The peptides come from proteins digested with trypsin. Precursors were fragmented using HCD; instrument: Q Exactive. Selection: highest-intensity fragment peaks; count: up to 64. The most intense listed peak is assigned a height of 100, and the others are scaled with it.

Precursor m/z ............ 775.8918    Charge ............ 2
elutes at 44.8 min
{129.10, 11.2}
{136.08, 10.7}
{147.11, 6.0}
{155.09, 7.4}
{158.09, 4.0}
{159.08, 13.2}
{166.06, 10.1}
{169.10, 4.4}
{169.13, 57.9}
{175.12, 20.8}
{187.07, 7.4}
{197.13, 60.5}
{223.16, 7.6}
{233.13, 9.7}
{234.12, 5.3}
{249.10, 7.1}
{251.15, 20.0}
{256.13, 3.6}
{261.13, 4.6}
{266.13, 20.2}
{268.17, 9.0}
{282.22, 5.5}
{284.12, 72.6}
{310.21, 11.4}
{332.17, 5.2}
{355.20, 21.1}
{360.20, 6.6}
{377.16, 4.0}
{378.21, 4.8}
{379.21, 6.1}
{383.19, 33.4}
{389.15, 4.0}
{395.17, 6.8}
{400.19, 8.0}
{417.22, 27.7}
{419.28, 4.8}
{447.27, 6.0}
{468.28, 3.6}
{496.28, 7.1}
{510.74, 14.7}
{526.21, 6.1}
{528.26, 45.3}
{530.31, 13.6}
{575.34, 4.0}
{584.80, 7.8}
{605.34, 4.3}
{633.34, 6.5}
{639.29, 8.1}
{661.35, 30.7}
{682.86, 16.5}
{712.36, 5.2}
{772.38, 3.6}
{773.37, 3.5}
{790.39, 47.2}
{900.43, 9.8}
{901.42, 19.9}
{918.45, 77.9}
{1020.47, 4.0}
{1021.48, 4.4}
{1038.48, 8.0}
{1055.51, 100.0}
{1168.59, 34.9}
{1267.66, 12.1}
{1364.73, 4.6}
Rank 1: DAPVIHQEMIGGQR
Posterior probability: 99%
Modified residues: none
Elemental formula: C65H107N21O21S
Theoretical neutral mass: 1549.7671 Da
Mass error: +1.2 ppm
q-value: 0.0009
Measured neutral mass: 1549.769 Da
Cleavage: one end was not made by the enzyme
Assignments: 1055.51 y9, 918.45 y8, 284.12 b3, 197.13 int PV, 169.13 int PV-CO, 790.39 y7, 528.26 y9++, 1168.59 y10, 383.19 b4, 661.35 y6, 417.22 y4, 355.20 a4, 175.12 y1, 266.13 int HQ, 251.15 int IH, 901.42 y8-NH3, 682.86 y12++, 530.31 y5, 159.08 a2, 1267.66 y11, 310.21 int PVI, 900.43 y8-H2O, 268.17 int APV, 1038.48 y9-NH3, 400.19 y4-NH3, 584.80 y10++, 223.16 int IH-CO, 187.07 b2, 496.28 b5, 395.17 int HQE, 360.20 y3, 633.34 b6, 526.21 int HQEM, 379.21 int IHQ, 447.27 int PVIH, 1021.48 b9, 169.10 int AP, 605.34 a6, 158.09 y1-NH3, 377.16 int HQE-H2O, 389.15 int QEM, 256.13 a3, 468.28 a5, 772.38 y7-H2O, 773.37 y7-NH3